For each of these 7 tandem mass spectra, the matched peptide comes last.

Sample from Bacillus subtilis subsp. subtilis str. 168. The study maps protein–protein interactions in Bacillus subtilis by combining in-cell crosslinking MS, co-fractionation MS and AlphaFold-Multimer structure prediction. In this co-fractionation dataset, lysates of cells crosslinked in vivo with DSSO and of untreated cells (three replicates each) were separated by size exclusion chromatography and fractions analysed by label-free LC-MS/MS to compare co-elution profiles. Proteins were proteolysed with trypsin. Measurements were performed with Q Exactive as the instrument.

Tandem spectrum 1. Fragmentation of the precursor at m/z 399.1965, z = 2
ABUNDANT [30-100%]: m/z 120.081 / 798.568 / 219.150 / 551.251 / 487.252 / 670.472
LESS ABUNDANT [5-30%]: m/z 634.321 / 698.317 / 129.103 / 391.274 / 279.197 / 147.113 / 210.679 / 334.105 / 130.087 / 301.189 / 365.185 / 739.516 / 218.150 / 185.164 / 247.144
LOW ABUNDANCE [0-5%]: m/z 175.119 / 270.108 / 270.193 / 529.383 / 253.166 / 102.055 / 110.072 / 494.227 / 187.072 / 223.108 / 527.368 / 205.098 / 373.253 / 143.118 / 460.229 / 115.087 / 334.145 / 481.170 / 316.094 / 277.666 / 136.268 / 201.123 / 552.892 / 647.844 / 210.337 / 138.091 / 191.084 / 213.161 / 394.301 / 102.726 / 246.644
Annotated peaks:
147.113 → y1 +K
218.150 → y2 +A
365.185 → y3 +M(+15.99)
494.227 → y4 +E
551.251 → y5 +G
698.317 → y6 +F
247.144 → b2 +VF
129.103 → y1-H2O
130.087 → y1-NH3
201.123 → y2-NH3
301.189 → y3-CH4SO
487.252 → y5-CH4SO
634.321 → y6-CH4SO
219.150 → a2
187.072 → GE internal
205.098 → FG internal
316.094 → GEM(+15.99)-H2O internal
334.105 → GEM(+15.99) internal
102.055 → imm E
120.081 → imm F
Candidate: VFGEM(+15.99)AK
Confidence: confident
Theoretical neutral mass: 796.3789 Da
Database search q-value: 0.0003
Protein: Isoleucine--tRNA ligase (ileS, Q45477)

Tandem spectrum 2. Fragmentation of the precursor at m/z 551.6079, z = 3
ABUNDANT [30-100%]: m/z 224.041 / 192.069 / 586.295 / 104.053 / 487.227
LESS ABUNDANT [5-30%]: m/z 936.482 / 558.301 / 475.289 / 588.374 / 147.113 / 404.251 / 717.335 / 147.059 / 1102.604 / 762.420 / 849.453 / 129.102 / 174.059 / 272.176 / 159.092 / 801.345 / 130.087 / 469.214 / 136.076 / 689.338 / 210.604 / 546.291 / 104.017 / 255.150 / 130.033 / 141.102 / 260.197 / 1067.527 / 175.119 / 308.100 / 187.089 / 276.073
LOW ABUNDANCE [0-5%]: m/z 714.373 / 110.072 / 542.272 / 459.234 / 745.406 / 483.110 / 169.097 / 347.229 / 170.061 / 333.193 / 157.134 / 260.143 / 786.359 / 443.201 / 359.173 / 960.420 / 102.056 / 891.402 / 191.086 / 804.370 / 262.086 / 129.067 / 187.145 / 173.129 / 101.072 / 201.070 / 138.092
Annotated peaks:
147.113 → y1 +K
260.197 → y2 +I
347.229 → y3 +S
404.251 → y4 +G
475.289 → y5 +A
588.374 → y6 +L
762.420 → y7 +C[+71.0371]
849.453 → y8 +S
936.482 → y9 +S
1067.527 → y10 +M
487.227 → b5
586.295 → b6 +V
717.335 → b7 +M
359.173 → b7++
804.370 → b8 +S
891.402 → b9 +S
129.102 → y1-H2O
130.087 → y1-NH3
469.214 → b5-H2O
786.359 → b8-H2O
459.234 → a5
558.301 → a6
689.338 → a7
101.072 → AG-CO internal
129.067 → AG internal
262.086 → SC[+71.0371] internal
104.053 → imm M
Candidate: RDGGTVMSSC[+71.0371]LAGSIK
Confidence: probable
Protein: Isochorismate synthase MenF (menF, P23973)

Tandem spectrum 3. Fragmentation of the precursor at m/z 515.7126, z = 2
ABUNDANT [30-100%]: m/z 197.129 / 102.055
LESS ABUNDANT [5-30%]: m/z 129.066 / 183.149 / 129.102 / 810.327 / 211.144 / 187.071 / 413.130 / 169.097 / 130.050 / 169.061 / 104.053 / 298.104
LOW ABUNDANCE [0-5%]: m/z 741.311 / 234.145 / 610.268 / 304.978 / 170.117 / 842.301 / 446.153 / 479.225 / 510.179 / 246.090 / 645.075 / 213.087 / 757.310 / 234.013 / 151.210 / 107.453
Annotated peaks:
234.145 → y2 +SK
479.225 → y4 +NM
610.268 → y5 +M
757.310 → y6 +M[+15.9949]
129.102 → y1-H2O
104.053 → imm M
Candidate: VC[+71.0371]M[+15.9949]MNMSK
Confidence: probable
Protein: Aspartate ammonia-lyase (ansB, P26899)

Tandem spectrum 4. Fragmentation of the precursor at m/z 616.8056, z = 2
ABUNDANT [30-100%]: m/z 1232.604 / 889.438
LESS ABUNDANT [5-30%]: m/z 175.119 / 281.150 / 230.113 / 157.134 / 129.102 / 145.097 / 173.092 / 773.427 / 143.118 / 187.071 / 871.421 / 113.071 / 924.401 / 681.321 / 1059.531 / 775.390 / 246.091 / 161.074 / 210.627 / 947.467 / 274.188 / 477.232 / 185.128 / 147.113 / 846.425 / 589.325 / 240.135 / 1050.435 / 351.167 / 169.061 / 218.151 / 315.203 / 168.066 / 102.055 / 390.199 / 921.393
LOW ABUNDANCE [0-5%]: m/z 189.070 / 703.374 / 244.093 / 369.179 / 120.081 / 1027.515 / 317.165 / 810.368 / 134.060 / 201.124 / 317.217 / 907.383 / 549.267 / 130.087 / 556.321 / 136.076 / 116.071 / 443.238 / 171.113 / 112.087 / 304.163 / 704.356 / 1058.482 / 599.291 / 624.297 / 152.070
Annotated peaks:
175.119 → y1 +R
304.163 → y2 +E
773.427 → y6
189.070 → b2 +GM
246.091 → b3 +G
443.238 → y3-NH3
556.321 → y4-NH3
871.421 → y7-NH3
1027.515 → y9-NH3
161.074 → a2
1232.604 → prec
102.055 → imm E
112.087 → imm R-NH3
Candidate: GMGVDEALRER
Confidence: confident
Theoretical neutral mass: 1231.5979 Da
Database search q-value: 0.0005
Protein: GTPase Obg (obg, P20964)

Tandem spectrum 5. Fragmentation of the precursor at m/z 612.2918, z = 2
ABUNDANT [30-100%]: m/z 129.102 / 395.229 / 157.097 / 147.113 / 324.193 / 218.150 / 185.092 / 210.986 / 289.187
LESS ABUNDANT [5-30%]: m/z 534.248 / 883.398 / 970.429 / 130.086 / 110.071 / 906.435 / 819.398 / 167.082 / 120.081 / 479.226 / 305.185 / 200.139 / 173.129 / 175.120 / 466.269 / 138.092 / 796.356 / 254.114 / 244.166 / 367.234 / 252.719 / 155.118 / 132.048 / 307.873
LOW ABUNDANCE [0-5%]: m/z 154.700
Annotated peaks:
147.113 → y1 +K
218.150 → y2 +A
305.185 → y3 +S
479.226 → y4 +C[+71.0371]
796.356 → y7 +GM[+15.9949]I
883.398 → y8 +S
970.429 → y9 +S
534.248 → y10++ +P
157.097 → b2 +GV
130.086 → y1-NH3
200.139 → y2-H2O
819.398 → y8-CH4SO
906.435 → y9-CH4SO
129.102 → a2
167.082 → PS-H2O internal
185.092 → PS internal
Candidate: GVPSSGM[+15.9949]IC[+71.0371]SAK
Confidence: probable
Protein: Putative tRNA-binding protein YtpR (ytpR, O34943)

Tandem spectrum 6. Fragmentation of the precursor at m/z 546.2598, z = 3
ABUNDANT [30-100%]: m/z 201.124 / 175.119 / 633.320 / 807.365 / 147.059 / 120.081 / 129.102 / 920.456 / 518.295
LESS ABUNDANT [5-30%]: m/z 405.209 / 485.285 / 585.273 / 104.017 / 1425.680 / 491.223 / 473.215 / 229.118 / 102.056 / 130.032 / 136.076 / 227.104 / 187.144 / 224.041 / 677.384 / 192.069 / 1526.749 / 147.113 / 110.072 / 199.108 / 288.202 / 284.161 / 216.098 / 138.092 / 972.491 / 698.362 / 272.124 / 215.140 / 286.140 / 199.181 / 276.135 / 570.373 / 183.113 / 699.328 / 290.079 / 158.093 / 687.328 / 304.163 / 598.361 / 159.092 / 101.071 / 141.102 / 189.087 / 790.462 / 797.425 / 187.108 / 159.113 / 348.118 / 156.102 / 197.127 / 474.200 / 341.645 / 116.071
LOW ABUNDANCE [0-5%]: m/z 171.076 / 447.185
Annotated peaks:
175.119 → y1 +R
304.163 → y2 +E
405.209 → y3 +T
518.295 → y4 +I
633.320 → y5 +D
807.365 → y6 +C[+71.0371]
920.456 → y7 +L
276.135 → b2 +QF
491.223 → b4 +TN
158.093 → y1-NH3
473.215 → b4-H2O
474.200 → b4-NH3
101.071 → a1
102.056 → imm E
120.081 → imm F
Candidate: QFTNPELC[+71.0371]DITER
Confidence: probable
Protein: Methylthioribose kinase (mtnK, O31663)

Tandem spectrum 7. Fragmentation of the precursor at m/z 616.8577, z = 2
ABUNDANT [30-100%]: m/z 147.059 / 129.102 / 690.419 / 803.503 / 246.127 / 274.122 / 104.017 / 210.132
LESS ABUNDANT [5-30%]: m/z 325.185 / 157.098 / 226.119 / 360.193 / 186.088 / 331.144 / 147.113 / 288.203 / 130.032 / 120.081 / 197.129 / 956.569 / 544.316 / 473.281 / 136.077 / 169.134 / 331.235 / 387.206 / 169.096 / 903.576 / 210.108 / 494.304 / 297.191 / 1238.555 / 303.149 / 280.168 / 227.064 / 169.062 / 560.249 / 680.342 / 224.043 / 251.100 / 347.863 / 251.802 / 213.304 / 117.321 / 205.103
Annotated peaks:
147.113 → y1 +K
331.235 → y3 +LA
297.191 → y5++ +VY
690.419 → y6 +P
803.503 → y7 +I
157.098 → b2 +GV
331.144 → b3 +C[+71.0371]
129.102 → a2
303.149 → a3
360.193 → PVY internal
387.206 → C[+71.0371]VI internal
544.316 → PVYLA internal
136.077 → imm Y
Candidate: GVC[+71.0371]VIPVYLAK
Confidence: probable
Protein: DNA helicase IV (helD, O32215)